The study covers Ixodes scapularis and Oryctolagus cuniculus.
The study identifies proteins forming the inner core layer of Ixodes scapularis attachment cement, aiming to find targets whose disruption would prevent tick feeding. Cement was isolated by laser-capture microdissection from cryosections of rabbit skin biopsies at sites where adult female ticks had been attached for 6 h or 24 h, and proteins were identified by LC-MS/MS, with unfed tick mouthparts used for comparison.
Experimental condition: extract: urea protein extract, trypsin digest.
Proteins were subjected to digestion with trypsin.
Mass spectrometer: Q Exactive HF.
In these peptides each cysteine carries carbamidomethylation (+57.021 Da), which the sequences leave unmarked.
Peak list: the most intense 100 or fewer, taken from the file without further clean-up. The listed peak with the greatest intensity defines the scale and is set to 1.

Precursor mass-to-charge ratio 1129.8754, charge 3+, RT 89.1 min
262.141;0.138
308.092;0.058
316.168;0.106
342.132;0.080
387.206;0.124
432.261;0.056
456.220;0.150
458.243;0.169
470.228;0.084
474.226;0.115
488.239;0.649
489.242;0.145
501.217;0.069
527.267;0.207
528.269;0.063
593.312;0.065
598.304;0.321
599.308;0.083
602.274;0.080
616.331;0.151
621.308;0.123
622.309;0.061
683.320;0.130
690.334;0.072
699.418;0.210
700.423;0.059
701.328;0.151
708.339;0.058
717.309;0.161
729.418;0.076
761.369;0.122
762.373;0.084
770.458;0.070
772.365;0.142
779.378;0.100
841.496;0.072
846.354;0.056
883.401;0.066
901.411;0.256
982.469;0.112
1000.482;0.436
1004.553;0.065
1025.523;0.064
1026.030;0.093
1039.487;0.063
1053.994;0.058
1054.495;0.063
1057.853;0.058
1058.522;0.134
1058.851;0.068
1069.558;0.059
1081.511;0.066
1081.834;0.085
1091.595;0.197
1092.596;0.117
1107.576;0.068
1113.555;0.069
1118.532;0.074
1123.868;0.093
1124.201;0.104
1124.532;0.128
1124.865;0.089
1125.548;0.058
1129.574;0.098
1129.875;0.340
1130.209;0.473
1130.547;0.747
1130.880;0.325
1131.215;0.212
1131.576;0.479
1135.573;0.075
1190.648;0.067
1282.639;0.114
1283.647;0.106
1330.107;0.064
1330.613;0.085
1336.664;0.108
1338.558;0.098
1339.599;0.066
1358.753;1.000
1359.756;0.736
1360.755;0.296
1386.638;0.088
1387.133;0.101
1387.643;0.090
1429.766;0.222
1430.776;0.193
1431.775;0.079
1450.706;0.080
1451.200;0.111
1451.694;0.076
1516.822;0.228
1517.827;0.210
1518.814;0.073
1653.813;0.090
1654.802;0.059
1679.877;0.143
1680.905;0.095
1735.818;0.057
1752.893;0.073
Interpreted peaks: [(262.141, "y2"), (488.239, "y4"), (616.331, "y5"), (729.418, "y6"), (1135.573, "y9"), (1282.639, "y10"), (1653.813, "y13"), (1752.893, "y14"), (1025.523, "y17^2+"), (1057.853, "y26^3+"), (474.226, "b4"), (602.274, "b5"), (717.309, "b6"), (846.354, "b7"), (1338.558, "b11"), (1330.107, "b22^2+"), (1386.638, "b23^2+"), (1450.706, "b24^2+"), (470.228, "y4-18"), (1118.532, "y9-17"), (1735.818, "y14-17"), (456.220, "b4-18"), (1123.868, "precursor-18^3+"), (1129.875, "precursor^3+"), (342.132, "int(PED)"), (489.242, "y4 13C"), (1026.030, "y17^2+ 13C"), (1124.201, "precursor-18^3+ 13C"), (1124.532, "precursor-18^3+ 13C2"), (1124.865, "precursor-18^3+ 13C3"), (1130.209, "precursor^3+ 13C"), (1130.547, "precursor^3+ 13C2"), (1130.880, "precursor^3+ 13C3"), (1283.647, "y10 13C"), (1330.613, "b22^2+ 13C"), (1387.133, "b23^2+ 13C"), (1387.643, "b23^2+ 13C2"), (1451.200, "b24^2+ 13C"), (1451.694, "b24^2+ 13C2"), (1654.802, "y13 13C")]
Possible peptides:
- TDKEQDEGFCKPSIVSHFFNYEIKPEDK - near certain
Modifications: only the fixed ones
Monoisotopic mass: 3386.5765 Da
Share of listed intensity explained: 39%
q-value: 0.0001
Precursor neutral mass: 3386.604 Da
Order taken from the database: T1-D2, K3-E4, G8-K11, P12-I14, S16-F18, N20-E22, P25-E26, D27-K28